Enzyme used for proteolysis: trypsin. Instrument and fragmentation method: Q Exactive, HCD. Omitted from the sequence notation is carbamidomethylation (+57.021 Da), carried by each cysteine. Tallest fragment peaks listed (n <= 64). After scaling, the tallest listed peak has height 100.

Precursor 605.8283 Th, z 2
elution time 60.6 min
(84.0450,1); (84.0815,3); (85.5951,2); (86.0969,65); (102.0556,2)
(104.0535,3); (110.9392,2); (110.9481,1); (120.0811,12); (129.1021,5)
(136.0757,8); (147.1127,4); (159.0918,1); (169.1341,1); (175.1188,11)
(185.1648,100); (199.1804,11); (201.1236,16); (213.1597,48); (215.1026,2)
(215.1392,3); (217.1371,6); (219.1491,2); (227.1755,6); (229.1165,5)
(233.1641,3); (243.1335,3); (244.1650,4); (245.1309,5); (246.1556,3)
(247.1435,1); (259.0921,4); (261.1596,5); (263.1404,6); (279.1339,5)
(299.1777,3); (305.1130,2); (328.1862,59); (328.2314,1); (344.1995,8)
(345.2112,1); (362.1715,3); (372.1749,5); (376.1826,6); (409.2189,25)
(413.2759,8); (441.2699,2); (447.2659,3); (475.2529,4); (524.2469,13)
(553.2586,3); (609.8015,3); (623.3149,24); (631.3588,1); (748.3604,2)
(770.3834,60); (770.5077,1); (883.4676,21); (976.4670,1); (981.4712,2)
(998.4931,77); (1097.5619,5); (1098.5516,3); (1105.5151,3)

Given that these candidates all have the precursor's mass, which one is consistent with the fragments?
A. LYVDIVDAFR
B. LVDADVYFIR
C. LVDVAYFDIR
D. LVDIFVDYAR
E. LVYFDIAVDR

Option D, LVDIFVDYAR. Matches (b and y ions) = 2 for A, 6 for B, 6 for C, 12 for D and 4 for E.

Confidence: 99%
Labelled peaks: 86.0969 = imm(L/I), 120.0811 = imm(F), 136.0757 = imm(Y), 175.1188 = y1, 185.1648 = a2, 201.1236 = DI-28 internal, 213.1597 = b2, 215.1026 = VD internal, 219.1491 = FV-28 internal, 229.1165 = DI internal, 233.1641 = IF-28 internal, 246.1556 = y2, 247.1435 = FV internal, 261.1596 = IF internal, 328.1862 = b3, 362.1715 = FVD internal, 409.2189 = y3, 413.2759 = a4, 441.2699 = b4, 475.2529 = VDIF internal, 524.2469 = y4, 623.3149 = y5, 770.3834 = y6, 883.4676 = y7, 981.4712 = y8-17, 998.4931 = y8, 1097.5619 = y9